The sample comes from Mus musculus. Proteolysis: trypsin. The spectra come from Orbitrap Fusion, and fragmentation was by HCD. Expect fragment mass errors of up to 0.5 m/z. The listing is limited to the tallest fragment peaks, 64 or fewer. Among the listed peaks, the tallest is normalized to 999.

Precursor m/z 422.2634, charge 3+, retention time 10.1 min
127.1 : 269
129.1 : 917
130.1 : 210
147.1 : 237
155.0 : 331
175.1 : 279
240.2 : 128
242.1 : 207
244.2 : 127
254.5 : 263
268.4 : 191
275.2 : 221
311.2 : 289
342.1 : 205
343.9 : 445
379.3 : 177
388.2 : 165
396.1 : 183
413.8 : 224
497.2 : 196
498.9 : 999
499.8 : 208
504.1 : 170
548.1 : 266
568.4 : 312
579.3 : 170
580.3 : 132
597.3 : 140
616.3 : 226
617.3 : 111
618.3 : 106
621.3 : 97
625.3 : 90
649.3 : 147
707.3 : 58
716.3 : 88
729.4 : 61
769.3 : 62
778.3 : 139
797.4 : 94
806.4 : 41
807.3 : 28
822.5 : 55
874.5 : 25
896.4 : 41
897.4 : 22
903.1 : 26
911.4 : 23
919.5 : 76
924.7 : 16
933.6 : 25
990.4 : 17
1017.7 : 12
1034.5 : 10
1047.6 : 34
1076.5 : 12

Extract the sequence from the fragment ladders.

The precursor appears at m/z 422.2634 with charge 3+; its neutral mass is 1263.768 Da.

The y ladder begins at 19.018 (water plus a proton) and is read from the C-terminus:
y1 147.1: +128.1 = K/Q
y2 275.2: +128.1 = K/Q
y3 388.2: +113.0 = L/I
y5 616.3: +228.1 = a gap that may be D + L/I, or E + V, or M + P, or N + N (this step gives no order)
y6 729.4: +113.1 = L/I
End of the y ladder to MH+: 535.4 = a stretch of undetermined residues

In the b series, reading runs from the N-terminus and begins at a proton (1.007):
b 342.1: +341.1 = a stretch of undetermined residues
b 649.3: +307.2 = a stretch of undetermined residues
b 778.3: +129.0 = E

Given the precursor mass, the b ion at 342.1 and the y ion at 729.4 break bonds that are 194.3 apart: a gap that may be G + H, or P + P (this step gives no order)
Given the precursor mass, the b ion at 778.3 and the y ion at 388.2 break bonds that are 99.3 apart: V

Combined: <341.1><194.3>LEVL(K/Q)(K/Q). These steps give only the mass of each gap. Leu and Ile weigh the same, so both are written L.

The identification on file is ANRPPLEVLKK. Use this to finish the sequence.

341.1 Da is ANR, whose residues add up to 341.181.
194.3 Da is PP, whose residues add up to 194.106.
Peptide mass: 1263.766 Da (calculated).

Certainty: 99%
Ions assigned:
m/z 129.1: y1-H2O
m/z 147.1: y1
m/z 244.2: y4 2+ or y6 3+
m/z 268.4: b5 2+
m/z 275.2: y2
m/z 342.1: b3
m/z 388.2: y3
m/z 413.8: y7 2+
m/z 597.3: y10 2+
m/z 616.3: y5
m/z 617.3: y5 isotope
m/z 649.3: b6
m/z 729.4: y6
m/z 778.3: b7